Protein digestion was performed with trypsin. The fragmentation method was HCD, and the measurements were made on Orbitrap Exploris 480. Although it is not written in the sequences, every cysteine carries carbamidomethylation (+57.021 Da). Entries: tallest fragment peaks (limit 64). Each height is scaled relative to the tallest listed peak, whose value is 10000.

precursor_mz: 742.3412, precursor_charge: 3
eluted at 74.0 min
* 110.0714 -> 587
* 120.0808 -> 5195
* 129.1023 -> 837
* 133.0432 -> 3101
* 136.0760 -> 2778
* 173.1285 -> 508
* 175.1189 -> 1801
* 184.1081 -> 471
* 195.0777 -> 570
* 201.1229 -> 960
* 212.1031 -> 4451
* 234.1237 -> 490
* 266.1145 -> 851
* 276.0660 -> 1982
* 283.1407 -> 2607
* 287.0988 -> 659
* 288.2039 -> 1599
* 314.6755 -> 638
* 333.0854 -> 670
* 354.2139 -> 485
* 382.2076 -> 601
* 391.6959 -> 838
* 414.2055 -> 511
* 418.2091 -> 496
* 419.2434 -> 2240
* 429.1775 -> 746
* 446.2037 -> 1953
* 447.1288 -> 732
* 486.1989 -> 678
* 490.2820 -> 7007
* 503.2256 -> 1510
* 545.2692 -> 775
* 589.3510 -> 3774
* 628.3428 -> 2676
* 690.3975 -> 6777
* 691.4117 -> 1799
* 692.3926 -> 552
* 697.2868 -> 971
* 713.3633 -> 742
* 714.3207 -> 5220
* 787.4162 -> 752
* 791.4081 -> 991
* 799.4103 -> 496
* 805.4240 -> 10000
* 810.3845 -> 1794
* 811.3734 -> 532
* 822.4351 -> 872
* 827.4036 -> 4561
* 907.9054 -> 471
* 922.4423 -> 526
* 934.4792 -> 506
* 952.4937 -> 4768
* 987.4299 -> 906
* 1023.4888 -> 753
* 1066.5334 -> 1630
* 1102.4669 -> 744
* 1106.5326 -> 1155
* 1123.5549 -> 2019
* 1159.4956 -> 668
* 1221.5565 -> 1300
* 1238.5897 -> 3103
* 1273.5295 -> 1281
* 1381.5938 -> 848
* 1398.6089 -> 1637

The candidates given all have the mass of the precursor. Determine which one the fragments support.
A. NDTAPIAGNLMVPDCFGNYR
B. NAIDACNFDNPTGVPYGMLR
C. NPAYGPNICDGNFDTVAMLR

Candidate C: NPAYGPNICDGNFDTVAMLR. Matching the b and y ions to the spectrum gives 1 for A, 4 for B and 22 for C.

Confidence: 0.99
Fragment assignments: 805.4240 = y7, 490.2820 = y4, 690.3975 = y6, 714.3207 = b7, 120.0808 = imm(F), 952.4937 = y8, 827.4036 = b8, 212.1031 = b2, 589.3510 = y5, 1238.5897 = y11, 133.0432 = imm(C(cam)), 136.0760 = imm(Y), 283.1407 = b3, 419.2434 = y3, 1123.5549 = y10, 276.0660 = internal CD, 446.2037 = b4, 175.1189 = y1, 810.3845 = b8-NH3, 1398.6089 = y12, 1066.5334 = y9, 288.2039 = y2, 503.2256 = b5, 1221.5565 = y11-NH3, 1273.5295 = b12, 1106.5326 = y10-NH3, 697.2868 = b7-NH3, 201.1229 = internal TV, 987.4299 = b9, 266.1145 = b3-NH3, 1381.5938 = y12-NH3, 787.4162 = y7-H2O, 429.1775 = b4-NH3, 1102.4669 = b10, 447.1288 = internal CDGN, 486.1989 = b5-NH3, 333.0854 = internal CDG, 1159.4956 = b11, 287.0988 = internal DGN, 382.2076 = internal GPNI, 195.0777 = b2-NH3, 173.1285 = internal TV-CO, 934.4792 = y8-H2O, 418.2091 = a4, 799.4103 = a8, 184.1081 = a2